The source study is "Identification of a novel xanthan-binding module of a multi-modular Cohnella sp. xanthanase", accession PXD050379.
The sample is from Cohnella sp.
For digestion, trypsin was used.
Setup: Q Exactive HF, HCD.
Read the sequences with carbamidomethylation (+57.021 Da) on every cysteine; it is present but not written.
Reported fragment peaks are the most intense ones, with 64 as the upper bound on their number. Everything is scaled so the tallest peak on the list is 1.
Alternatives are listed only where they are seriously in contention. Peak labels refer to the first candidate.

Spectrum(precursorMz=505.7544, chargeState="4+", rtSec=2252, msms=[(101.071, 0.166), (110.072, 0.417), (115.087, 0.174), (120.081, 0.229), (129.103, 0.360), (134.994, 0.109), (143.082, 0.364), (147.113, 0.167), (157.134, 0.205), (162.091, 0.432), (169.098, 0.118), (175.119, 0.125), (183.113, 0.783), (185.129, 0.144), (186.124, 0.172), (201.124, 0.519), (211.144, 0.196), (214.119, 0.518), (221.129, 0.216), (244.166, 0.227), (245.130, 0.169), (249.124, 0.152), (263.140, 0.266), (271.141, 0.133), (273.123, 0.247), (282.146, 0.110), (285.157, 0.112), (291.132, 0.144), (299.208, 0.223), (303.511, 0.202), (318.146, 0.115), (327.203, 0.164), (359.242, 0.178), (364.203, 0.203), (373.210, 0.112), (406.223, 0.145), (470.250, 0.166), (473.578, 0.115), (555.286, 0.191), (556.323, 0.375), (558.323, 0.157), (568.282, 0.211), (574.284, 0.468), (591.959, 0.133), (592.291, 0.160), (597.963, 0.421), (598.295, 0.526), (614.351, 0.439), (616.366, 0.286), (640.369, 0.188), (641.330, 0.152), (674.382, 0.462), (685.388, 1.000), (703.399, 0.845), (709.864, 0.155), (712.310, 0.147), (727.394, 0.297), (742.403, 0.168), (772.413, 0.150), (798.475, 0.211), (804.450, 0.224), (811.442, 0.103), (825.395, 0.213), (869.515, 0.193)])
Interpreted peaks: 175.119: y_1, 359.242: y_3, 674.382: y_6, 811.442: y_7, 406.223: y_7++, 641.330: y_12++, 709.864: y_13++, 473.578: y_13+++, 555.286: y_16+++, 574.284: y_17+++, 597.963: y_18+++, 592.291: b_18+++, 282.146: b_3-H2O, 201.124: a_2, 110.072: immonium H, 598.295: y_18+++ 13C
Peptide: EVAGSGTHGDLNAHSIDLAR
Probability: 0.99
Could also be: none
Monoisotopic mass: 2018.9770 Da; Precursor mass error: +5.7 ppm; Matched intensity: 26%; Backbone bonds with an ion: 10 of 19; From protein: Gfo/Idh/MocA family oxidoreductase (KB449_19400, A0ABT6TK90); Protein positions: 172-191; Measured neutral mass: 2018.988 Da; Residues the ladder does not order: E1-V2, S5-T7, G9-A13, S15-D17